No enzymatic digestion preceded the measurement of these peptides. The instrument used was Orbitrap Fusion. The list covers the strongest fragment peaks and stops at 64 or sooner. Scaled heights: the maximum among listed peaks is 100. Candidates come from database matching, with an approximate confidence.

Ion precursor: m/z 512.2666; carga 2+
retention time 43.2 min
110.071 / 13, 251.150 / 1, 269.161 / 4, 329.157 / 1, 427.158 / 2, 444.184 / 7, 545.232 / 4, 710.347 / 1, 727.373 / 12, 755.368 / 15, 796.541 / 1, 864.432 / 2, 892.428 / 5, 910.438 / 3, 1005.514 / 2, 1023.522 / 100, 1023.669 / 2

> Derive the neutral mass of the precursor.
The calculation (m/z − 1.00728) × 2 returns 1022.519 Da.

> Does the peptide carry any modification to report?
Nope.

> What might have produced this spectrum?
RGDDTPLHL
Confidence: 99%

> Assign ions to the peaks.
110.071 imm(H) | 251.150 y2-H2O | 269.161 y2 | 329.157 b3 | 427.158 b4-NH3 | 444.184 b4 | 545.232 b5 | 727.373 a7 | 755.368 b7 | 864.432 a8 | 892.428 b8 | 1023.522 precursor

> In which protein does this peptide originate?
Scaffold protein ILK (ILK, Q13418), residues 65 to 73.

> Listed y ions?
y2.